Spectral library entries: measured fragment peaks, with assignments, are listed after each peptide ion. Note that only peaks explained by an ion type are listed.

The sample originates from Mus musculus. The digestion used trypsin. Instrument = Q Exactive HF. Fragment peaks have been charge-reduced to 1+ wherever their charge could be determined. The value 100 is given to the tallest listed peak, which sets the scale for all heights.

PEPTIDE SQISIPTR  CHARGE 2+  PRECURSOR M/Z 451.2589
175.119 (7) y1
188.103 (3) a2
198.087 (2) b2-H2O
199.072 (7) b2-NH3
201.123 (1) internal IS
216.098 (60) b2
329.182 (2) b3
356.193 (14) y3-NH3
373.220 (30) y3
398.203 (4) b4-H2O
398.738 (1) y7-H2O^2
486.304 (9) y4
573.336 (85) y5
686.420 (100) y6
797.451 (12) y7-NH3
Certainty: almost certain, 99%

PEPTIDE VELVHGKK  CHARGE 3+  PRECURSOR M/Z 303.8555
147.113 (43) y1
201.123 (25) a2
229.119 (6) b2
235.147 (13) y4^2
323.183 (23) internal HGK
332.230 (59) y3
405.747 (7) y7^2
469.288 (57) y4
568.356 (12) y5
792.473 (100) y7-H2O
Certainty: almost certain, 99%

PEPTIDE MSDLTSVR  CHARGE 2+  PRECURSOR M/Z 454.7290
175.119 (22) y1
191.085 (20) a2
219.080 (8) b2
257.161 (3) y2-NH3
316.096 (5) b3-H2O
330.166 (2) internal DLT
334.107 (12) b3
361.219 (7) y3
462.267 (32) y4
575.351 (35) y5
690.379 (57) y6
759.397 (9) y7-H2O
777.410 (100) y7
Certainty: almost certain, 99%

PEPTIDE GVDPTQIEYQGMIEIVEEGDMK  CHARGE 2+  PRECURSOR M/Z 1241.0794
278.153 (34) y2
309.155 (22) internal PTQ-H2O
327.167 (25) internal PTQ
450.203 (17) y4
579.244 (22) y5
598.285 (14) b6
708.286 (37) y6
711.371 (38) b7
807.359 (83) y7
920.435 (17) y8
1049.486 (27) y9
1301.588 (17) b12-H2O
1350.629 (73) y12
1641.751 (100) y14
1770.784 (28) y15
Certainty: almost certain, 99%

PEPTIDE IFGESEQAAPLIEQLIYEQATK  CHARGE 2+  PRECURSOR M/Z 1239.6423
217.082 (1) internal ES
233.165 (2) a2
261.160 (2) b2
319.198 (2) y3
334.139 (3) internal FGE
576.297 (1) y5
663.300 (1) b6
694.411 (4) internal PLIEQL
739.363 (12) y6
852.445 (3) y7
933.430 (4) b9
1222.634 (7) y10
1335.724 (4) y11
1545.852 (100) y13
1616.887 (25) y14
1687.923 (12) y15
Certainty: almost certain, 99%